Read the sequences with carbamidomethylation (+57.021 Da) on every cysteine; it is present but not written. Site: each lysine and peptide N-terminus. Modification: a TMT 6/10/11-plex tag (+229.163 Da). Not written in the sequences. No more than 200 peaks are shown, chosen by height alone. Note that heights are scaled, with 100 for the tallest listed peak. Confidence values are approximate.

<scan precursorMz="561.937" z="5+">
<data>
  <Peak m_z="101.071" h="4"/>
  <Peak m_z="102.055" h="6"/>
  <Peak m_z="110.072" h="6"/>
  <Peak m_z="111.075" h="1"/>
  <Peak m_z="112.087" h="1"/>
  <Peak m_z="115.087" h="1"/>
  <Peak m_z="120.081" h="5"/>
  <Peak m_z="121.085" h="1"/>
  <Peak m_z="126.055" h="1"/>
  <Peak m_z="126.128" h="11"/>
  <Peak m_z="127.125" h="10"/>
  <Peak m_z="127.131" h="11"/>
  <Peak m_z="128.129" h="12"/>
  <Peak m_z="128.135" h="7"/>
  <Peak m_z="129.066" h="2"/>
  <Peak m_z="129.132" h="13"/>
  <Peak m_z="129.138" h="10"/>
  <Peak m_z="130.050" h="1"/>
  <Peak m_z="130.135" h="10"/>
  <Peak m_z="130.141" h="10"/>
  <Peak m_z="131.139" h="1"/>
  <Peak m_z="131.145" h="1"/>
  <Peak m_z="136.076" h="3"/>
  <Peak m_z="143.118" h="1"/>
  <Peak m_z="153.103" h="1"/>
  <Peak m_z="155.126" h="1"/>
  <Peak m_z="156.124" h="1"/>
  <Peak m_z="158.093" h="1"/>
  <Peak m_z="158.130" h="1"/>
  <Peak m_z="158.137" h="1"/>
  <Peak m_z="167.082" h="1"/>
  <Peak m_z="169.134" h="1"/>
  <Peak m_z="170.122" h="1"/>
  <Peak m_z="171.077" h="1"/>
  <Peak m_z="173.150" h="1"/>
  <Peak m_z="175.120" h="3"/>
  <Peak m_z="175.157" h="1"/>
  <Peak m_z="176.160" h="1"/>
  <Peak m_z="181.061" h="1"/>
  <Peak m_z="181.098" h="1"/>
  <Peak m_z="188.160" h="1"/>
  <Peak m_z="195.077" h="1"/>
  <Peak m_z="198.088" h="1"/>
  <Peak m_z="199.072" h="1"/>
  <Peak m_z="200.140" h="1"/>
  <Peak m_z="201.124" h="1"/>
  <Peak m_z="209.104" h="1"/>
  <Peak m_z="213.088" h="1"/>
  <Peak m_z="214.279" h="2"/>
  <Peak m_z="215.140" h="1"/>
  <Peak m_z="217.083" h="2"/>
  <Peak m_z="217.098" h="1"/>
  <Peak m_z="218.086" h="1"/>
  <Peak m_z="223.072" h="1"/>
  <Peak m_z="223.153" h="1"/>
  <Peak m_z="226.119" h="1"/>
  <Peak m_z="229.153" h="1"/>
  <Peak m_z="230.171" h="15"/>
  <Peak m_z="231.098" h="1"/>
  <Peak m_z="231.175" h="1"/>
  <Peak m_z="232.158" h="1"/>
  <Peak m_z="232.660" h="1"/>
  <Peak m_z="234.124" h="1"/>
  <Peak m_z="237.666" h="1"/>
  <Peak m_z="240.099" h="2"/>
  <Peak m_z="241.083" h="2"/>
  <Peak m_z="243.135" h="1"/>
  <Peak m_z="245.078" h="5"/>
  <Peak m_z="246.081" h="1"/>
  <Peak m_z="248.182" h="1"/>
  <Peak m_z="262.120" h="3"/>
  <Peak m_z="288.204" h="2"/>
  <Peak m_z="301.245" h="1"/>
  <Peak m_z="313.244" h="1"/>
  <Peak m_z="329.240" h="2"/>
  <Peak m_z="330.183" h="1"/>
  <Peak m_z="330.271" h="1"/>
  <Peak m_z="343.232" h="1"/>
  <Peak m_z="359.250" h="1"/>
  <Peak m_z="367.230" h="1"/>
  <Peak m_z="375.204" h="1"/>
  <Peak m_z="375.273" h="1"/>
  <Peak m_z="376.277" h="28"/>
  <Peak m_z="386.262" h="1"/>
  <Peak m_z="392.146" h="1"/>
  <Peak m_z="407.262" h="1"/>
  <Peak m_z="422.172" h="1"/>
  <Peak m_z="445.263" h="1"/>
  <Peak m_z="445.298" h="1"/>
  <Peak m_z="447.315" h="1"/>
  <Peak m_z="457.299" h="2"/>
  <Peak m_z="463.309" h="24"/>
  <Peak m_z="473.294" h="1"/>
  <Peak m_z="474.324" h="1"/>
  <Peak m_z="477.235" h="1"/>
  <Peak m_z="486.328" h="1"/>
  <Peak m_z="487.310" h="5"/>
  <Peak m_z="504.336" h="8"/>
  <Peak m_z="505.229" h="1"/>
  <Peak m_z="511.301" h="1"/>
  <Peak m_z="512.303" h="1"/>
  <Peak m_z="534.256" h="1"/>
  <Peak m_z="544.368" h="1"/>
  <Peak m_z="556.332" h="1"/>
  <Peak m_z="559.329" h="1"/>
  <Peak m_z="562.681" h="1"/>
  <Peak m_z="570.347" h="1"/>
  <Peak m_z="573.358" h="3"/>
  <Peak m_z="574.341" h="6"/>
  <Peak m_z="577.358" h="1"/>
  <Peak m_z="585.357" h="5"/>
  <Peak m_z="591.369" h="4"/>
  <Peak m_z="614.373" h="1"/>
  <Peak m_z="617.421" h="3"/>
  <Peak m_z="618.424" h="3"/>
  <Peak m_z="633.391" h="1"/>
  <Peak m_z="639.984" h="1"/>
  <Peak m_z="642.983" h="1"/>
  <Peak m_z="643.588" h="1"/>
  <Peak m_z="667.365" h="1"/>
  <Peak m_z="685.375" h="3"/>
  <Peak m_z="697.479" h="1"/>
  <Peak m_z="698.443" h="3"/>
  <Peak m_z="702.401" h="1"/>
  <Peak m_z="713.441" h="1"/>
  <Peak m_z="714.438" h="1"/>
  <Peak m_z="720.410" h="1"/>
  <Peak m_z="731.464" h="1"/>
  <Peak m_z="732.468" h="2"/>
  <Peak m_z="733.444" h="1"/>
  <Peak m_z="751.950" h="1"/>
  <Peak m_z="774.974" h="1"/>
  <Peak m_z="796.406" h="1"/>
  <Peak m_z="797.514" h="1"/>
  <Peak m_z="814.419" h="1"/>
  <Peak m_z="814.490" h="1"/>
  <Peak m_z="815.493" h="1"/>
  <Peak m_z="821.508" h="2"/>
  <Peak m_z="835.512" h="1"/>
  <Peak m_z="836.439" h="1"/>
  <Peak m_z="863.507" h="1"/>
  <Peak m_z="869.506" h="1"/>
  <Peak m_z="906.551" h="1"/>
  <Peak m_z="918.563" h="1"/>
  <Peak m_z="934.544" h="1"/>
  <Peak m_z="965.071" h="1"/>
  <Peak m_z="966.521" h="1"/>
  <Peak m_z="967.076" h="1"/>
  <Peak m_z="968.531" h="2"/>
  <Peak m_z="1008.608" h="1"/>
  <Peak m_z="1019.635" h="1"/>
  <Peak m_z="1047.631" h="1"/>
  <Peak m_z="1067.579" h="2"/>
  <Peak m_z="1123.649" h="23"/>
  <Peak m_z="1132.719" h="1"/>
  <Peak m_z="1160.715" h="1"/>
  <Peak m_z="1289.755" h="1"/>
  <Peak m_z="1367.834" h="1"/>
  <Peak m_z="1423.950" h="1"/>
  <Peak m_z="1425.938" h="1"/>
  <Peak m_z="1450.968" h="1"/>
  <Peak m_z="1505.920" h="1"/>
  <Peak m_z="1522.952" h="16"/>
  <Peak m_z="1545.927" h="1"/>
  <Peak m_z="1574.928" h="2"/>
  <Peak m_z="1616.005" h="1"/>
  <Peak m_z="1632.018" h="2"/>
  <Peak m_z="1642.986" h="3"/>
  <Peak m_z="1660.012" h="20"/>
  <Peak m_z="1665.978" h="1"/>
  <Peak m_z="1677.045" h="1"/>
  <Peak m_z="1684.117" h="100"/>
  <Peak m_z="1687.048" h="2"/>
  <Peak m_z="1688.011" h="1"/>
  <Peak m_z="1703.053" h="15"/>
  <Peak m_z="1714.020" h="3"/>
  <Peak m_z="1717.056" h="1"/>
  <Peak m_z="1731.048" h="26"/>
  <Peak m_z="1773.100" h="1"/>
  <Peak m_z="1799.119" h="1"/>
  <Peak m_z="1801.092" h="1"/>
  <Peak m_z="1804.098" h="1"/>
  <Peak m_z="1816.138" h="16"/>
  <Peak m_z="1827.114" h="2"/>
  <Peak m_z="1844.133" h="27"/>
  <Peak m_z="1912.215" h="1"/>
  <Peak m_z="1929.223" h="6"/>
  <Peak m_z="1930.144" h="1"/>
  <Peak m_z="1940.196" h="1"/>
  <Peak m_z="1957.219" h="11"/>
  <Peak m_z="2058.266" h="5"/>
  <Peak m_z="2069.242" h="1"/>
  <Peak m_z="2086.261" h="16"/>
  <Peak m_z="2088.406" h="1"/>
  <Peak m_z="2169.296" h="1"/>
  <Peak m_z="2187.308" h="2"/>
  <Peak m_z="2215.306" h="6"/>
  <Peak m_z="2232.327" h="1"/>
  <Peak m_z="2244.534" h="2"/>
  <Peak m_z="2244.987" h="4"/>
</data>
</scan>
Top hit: VQQLVPKRDHALLEEQSK (99%)
Modified residues: only the fixed ones
Elemental formula: C116[13C]12H216N31[15N]3O35
Monoisotopic mass: 2804.6481 Da
Matched intensity: 60%
Bonds covered: 14 of 17
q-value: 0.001
Source protein: Alpha-actinin-4 (ACTN4, O43707)
Protein positions: 626-643
Order taken from the database: P6-D9
Ion assignments: 376.28 y(1), 463.31 y(2), 232.16 y(2)++, 591.37 y(3), 720.41 y(4), 329.24 b(1), 457.30 b(2), 585.36 b(3), 698.44 b(4), 797.51 b(5), 1522.95 b(9), 1660.01 b(10), 1731.05 b(11), 1844.13 b(12), 1957.22 b(13), 2086.26 b(14), 2215.31 b(15), 359.25 y(1)-NH3, 445.30 y(2)-H2O, 223.15 y(2)-H2O++, 573.36 y(3)-H2O, 574.34 y(3)-NH3, 702.40 y(4)-H2O, 1505.92 b(9)-NH3, 1642.99 b(10)-NH3, 821.51 b(10)-H2O++, 1714.02 b(11)-NH3, 1827.11 b(12)-NH3, 1940.20 b(13)-NH3, 2069.24 b(14)-NH3, 301.25 a(1), 1632.02 a(10), 1703.05 a(11), 1816.14 a(12), 1929.22 a(13), 2058.27 a(14), 2187.31 a(15), 209.10 internal-HA, 215.14 internal-LE-CO, 243.14 internal-LE, 863.51 internal-PKRDH, 934.54 internal-PKRDHA, 101.07 imm(Q), 102.06 imm(E), 110.07 imm(H), 112.09 imm(R-NH3), 230.17 cleaved tag, 126.13 tag reporter, 127.13 tag reporter, 127.13 tag reporter, 128.13 tag reporter, 128.14 tag reporter, 129.13 tag reporter, 129.14 tag reporter, 130.14 tag reporter, 130.14 tag reporter, 131.14 tag reporter, 131.15 tag reporter, 111.08 imm(H) isotope, 231.18 cleaved tag isotope, 232.66 y(2)++ isotope

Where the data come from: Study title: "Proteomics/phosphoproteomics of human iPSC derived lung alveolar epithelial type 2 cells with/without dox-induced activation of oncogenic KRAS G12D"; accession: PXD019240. The biological source of the sample is Homo sapiens. Experimental condition: strain: iPSC line with NKX2-1 GFP and SFTPC tdTomato reporters; material: iPSC-derived alveolar epithelial type 2 cells; genotype: doxycycline-inducible KRAS G12D in AAVS1; extract: whole proteome; tmt mix: doxycycline vs vehicle. The protein sample was treated with trypsin for digestion. The measurements were made on Q Exactive HF-X. Fragment peaks have been charge-reduced to 1+ wherever their charge could be determined.